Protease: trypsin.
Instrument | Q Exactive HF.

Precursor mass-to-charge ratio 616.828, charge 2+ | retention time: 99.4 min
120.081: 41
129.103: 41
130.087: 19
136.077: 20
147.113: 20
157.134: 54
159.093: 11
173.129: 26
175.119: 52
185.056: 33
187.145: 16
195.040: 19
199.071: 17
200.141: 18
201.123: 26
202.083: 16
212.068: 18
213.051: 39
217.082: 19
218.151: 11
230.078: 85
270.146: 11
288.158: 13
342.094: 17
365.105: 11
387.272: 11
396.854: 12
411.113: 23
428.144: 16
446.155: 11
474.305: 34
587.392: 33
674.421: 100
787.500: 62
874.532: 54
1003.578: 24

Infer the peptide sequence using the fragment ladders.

Precursor at m/z 616.828 and 2+, hence neutral mass 1231.641 Da.

Beginning at water plus a proton (19.018), read the y ions from the C-terminus:
y1 175.119: +156.101 = R
y3 387.272: +212.153 = a gap, perhaps L/I + V
y4 474.305: +87.033 = S
y5 587.392: +113.087 = L/I
y6 674.421: +87.029 = S
y7 787.500: +113.079 = L/I
y8 874.532: +87.032 = S
y9 1003.578: +129.046 = E
Intact peptide (MH+) less the final y ion: 229.07 = a gap, perhaps D + N

From the N-terminus, the b series, with one proton (1.007) as its origin:
b2 230.078: +229.071 = a gap, perhaps D + N
b4 446.155: +216.077 = a gap, perhaps D + T, or E + S

Partial sequence: [gap 229.071]ESLSLS[gap 212.153]R. Each L may be isoleucine.

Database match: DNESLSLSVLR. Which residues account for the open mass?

229.071 = DN (calculated 229.070)
212.153 = VL (calculated 212.152)
Calculated mass 1231.641 Da; observed 1231.641 Da.

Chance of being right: 99%
Peak labels: {"175.119": "y1", "387.272": "y3", "474.305": "y4", "587.392": "y5", "674.421": "y6", "787.500": "y7", "874.532": "y8", "1003.578": "y9", "230.078": "b2", "446.155": "b4", "212.068": "b2-18", "213.051": "b2-17", "342.094": "b3-17", "428.144": "b4-18", "202.083": "a2", "173.129": "internal SL-28", "199.071": "internal ES-18", "201.123": "internal SL", "217.082": "internal ES", "270.146": "internal SLS-18", "288.158": "internal SLS"}